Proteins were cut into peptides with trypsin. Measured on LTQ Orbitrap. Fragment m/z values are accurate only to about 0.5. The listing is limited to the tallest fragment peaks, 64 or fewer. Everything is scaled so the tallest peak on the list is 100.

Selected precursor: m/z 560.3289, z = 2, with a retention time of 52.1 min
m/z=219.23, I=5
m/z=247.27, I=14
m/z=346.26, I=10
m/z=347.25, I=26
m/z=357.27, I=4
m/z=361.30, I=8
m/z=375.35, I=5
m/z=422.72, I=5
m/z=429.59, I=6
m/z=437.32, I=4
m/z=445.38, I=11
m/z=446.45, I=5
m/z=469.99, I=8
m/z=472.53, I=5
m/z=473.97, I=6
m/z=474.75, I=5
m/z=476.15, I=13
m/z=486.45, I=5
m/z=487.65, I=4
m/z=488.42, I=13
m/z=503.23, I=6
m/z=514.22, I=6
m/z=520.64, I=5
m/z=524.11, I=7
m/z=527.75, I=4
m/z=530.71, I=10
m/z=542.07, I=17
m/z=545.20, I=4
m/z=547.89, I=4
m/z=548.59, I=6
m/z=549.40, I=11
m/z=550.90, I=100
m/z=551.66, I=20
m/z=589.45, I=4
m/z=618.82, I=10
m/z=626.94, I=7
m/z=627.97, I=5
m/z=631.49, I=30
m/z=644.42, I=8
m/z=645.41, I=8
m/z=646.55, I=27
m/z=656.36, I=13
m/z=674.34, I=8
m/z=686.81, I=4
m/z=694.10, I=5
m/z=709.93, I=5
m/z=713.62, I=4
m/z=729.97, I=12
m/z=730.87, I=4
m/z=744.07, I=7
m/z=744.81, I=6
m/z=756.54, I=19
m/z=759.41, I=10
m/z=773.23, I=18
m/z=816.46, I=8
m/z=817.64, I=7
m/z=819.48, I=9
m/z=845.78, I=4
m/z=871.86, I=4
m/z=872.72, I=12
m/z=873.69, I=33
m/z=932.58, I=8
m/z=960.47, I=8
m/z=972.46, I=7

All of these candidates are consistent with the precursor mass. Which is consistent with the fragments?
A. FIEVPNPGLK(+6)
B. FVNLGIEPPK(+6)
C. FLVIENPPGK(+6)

Chosen: B (FVNLGIEPPK(+6)). Matched b and y fragment ions: 4 for A, 14 for B and 2 for C.

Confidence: secure
Peak assignments: 550.90 (prec-H2O(2+)) | 873.69 (y8) | 646.55 (y6) | 347.25 (y3) | 756.54 (b7-NH3) | 773.23 (b7) | 247.27 (b2) | 476.15 (y4) | 759.41 (y7) | 361.30 (b3) | 644.42 (b6) | 219.23 (a2) | 589.45 (y5)